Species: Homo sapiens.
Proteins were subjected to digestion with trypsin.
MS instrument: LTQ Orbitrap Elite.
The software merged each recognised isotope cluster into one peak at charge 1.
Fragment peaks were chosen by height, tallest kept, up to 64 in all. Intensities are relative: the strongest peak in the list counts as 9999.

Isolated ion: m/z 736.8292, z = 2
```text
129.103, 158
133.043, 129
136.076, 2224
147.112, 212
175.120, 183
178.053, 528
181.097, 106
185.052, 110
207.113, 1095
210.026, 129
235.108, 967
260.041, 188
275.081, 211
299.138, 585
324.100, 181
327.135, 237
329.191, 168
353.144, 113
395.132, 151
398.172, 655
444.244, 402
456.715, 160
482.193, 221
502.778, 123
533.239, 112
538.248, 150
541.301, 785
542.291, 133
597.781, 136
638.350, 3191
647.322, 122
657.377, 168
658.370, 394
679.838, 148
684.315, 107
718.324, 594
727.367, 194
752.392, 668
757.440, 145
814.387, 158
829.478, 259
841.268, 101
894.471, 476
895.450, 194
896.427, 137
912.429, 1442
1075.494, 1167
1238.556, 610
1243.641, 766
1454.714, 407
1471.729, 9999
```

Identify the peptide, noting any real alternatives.
AYYYC(+57.02)NPPPAEK [0.99]

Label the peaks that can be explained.
147.112 (y1 +K) | 444.244 (y4 +PAE) | 541.301 (y5 +P) | 638.350 (y6 +P) | 752.392 (y7 +N) | 912.429 (y8 +C(+57.02)) | 456.715 (y8++) | 1075.494 (y9 +Y) | 538.248 (y9++) | 1238.556 (y10 +Y) | 235.108 (b2 +AY) | 398.172 (b3 +Y) | 129.103 (y1-H2O) | 207.113 (a2) | 275.081 (int C(+57.02)N) | 299.138 (int YY-CO) | 324.100 (int YC(+57.02)) | 327.135 (int YY) | 133.043 (imm. C(cam)) | 136.076 (imm. Y)

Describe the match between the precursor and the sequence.
Calculated m/z 736.8294 implies an error of -0.2 ppm.

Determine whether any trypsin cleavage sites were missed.
Zero missed sites.

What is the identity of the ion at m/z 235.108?
m/z 235.108 is labelled b2, which refers to the first 2 residues (AY), charge 1+.

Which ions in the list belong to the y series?
y1, y4, y5, y6, y7, y8, y9 and y10.